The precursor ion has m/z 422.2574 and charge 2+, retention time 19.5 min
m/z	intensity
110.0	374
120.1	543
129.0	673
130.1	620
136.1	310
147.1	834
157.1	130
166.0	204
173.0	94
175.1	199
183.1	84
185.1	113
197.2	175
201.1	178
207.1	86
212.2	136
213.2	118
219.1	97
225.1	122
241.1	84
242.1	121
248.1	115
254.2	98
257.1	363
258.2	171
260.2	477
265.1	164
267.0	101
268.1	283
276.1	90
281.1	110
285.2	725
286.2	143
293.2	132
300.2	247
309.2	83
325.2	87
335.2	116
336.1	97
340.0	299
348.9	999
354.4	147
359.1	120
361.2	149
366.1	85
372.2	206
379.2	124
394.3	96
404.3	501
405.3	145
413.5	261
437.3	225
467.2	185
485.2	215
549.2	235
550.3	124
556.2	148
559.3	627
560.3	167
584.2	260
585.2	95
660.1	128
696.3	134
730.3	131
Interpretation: FHSLVLK
Confidence in the match: near certain
Lower-ranked matches: none
Modified residues: none | Calculated monoisotopic mass: 842.5014 Da | Intensity explained: 42% | Backbone bonds with an ion: 6 of 6 | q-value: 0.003 | Taxon: Homo sapiens
Interpreted peaks: 110.0 [imm H], 129.0 [y1-H2O], 147.1 [y1], 257.1 [a2], 260.2 [y2], 267.0 [b2-H2O], 285.2 [b2], 348.9 [y6²⁺], 359.1 [y3], 372.2 [b3], 413.5 [precursor-H2O²⁺], 485.2 [b4], 559.3 [y5], 560.3 [y5 isotope]

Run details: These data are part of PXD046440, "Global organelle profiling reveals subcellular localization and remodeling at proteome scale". Species in the dataset: Homo sapiens and Human coronavirus OC43. The study maps the subcellular location of human proteins by immuno-capture of organelles and subcellular structures from HEK293 cells carrying CRISPR-introduced endogenous tags, followed by mass spectrometry. It also profiles how protein localization changes after infection with coronavirus OC43. A centrifugation-based nuclear/organelle/cytosol fractionation complements the immunoprecipitations. The sample: strain: HEK293; material: cells. Protein digestion was performed with trypsin. Which instrument and fragmentation? Orbitrap Fusion Lumos and HCD. The fragment scans are low resolution (about ±0.5 m/z).